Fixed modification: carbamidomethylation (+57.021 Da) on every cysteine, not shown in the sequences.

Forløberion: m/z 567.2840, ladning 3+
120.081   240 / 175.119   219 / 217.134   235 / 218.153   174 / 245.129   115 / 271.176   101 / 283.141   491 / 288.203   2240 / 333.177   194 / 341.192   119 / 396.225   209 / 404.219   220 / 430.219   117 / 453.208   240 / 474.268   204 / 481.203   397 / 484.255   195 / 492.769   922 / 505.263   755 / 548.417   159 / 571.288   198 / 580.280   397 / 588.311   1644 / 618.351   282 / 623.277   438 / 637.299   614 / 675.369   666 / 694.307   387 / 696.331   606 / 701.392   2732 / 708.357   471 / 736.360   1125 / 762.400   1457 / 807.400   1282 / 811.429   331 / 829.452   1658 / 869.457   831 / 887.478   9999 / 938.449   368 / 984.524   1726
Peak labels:
y2 +AK 218.153
y3 +D 333.177
y4 +A 404.219
y5 +T 505.263
y6 +I 618.351
y7 +G 675.369
y8 +S 762.400
b4 481.203
b5 +V 580.280
b6 +G 637.299
b7 +V 736.360
b8 +A 807.400
b9 +M 938.449
a4 453.208
Putative IDs: {"IDDHVGVAMSGITADAK": "confident"}
Mods: none; Calculated monoisotopic mass: 1698.8247 Da; Precursor mass error: +3.2 ppm; Explained intensity: 24%; Cleavages seen: 12 of 16; Source protein: Proteasome subunit alpha type 1, putative (BN1205_028775, A0A125YIQ4); Residues: 66-82; Taxon: Toxoplasma gondii; Observed mass: 1698.830 Da; Residues the ladder does not order: I1-H4, A16-K17
Looks chimeric with: FPGQLNADLR, charge 2, m/z 565.80; its peaks: y1 175.119, b2 245.129, y2 288.203, y4 474.268, y5 588.311, y6 701.392, y7 829.452

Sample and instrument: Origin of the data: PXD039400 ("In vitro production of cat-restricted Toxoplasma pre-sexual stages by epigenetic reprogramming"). The study's record names Homo sapiens and Toxoplasma gondii RH. Experimental condition: strain: RH AP2XII-1 mAID / AP2XI-2 mAID; material: infected human foreskin fibroblast cells; genotype: AP2XII-1 and AP2XI-2 conditional double knockdown (auxin-inducible degron); treatment: indole-3-acetic acid (AP2 depletion); time: 48 h; medium: DMEM with 10% fetal bovine serum. Digestion: trypsin. The instrument in this experiment was Q Exactive HF.